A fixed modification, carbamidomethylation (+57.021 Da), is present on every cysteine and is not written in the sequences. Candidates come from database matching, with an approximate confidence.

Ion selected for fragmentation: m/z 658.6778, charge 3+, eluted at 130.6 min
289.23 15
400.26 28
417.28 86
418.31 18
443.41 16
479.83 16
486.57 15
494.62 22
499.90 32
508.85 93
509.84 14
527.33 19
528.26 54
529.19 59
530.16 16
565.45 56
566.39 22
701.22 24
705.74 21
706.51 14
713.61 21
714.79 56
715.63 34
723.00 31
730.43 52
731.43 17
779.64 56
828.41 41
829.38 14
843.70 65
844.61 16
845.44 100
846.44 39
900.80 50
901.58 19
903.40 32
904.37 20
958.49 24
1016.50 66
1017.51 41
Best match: TTHTLMFALIDALEQNR (firm)
Molecular formula: C86H140N24O27S
Monoisotopic mass: 1973.0040 Da
Precursor mass error: +3.8 ppm
Explained intensity: 70%
Backbone bonds with an ion: 8 of 16
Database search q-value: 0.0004
From protein: Alkylphosphonate ABC tranporter (phoD, Q6MPJ4)
Protein positions: 242-258
Neutral mass: 1973.012 Da
Order taken from the database: T1-A8, A12-L13
Peak identities: {"y2 +NR": 289.23, "y3 +Q": 417.28, "y6 +ALE": 730.43, "y7 +D": 845.44, "y8 +I": 958.49, "y8^2": 479.83, "b8": 903.40, "b9 +L": 1016.50, "b9^2": 508.85, "b10^2 +I": 565.45, "b13^2 +DAL": 714.79, "b14^2 +E": 779.64, "b15^2 +Q": 843.70, "b16^2 +N": 900.80, "y3-NH3": 400.26, "y9-H2O^2": 527.33, "b8-H2O^2": 443.41, "b9-H2O^2": 499.90, "y3 13C": 418.31, "y6 13C": 731.43, "y7 13C": 846.44, "b8 13C": 904.37, "b9 13C": 1017.51}

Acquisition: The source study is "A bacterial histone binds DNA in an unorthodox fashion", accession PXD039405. The sample: organism: Bdellovibrio bacteriovorus; material: cells; extract: sucrose gradient top fraction (soluble cytosolic proteins); method: LTQ Orbitrap Velos, CID, 120 min stepped gradient. Proteins were subjected to digestion with trypsin. The technique used to fragment the peptides was CID. Fragment tolerance: 0.5 m/z.